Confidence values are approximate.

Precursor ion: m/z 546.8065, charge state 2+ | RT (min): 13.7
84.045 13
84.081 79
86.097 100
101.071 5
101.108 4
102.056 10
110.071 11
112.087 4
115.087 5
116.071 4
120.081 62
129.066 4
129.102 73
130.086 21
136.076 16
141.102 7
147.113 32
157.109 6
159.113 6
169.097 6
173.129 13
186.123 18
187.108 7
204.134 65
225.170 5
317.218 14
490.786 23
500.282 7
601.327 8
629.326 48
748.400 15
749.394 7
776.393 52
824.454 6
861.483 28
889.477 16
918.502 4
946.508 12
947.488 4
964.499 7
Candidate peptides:
  RITEEFLGK (confidence 99%)
Modifications: none; Molecular formula: C49H81N13O15; Calculated mass: 1091.5975 Da; Precursor error: +0.9 ppm; Order not shown by the fragments: R1-E4
What each peak is:
147.113 y1
204.134 y2
317.218 y3
500.282 b4
629.326 b5
776.393 b6
889.477 b7
946.508 b8
129.102 y1-H2O
130.086 y1-NH3
186.123 y2-H2O
187.108 y2-NH3
918.502 y8-H2O
601.327 a5
748.400 a6
861.483 a7
84.045 E-H2O immonium
84.081 K-NH3 immonium
86.097 L/I immonium
101.108 K immonium
102.056 E immonium
112.087 R-NH3 immonium
120.081 F immonium

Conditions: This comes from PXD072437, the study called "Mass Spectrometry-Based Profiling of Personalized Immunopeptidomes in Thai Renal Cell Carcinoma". The sample was obtained from Homo sapiens. Conditions of this sample: material: kidney tumour tissue; clinical group: renal cell carcinoma; extract: HLA class I immunopeptides (W6/32 immunoprecipitation); fraction: 2. Was there a digestion step? No, the peptides were measured without protease treatment. Acquisition was done on Q Exactive HF.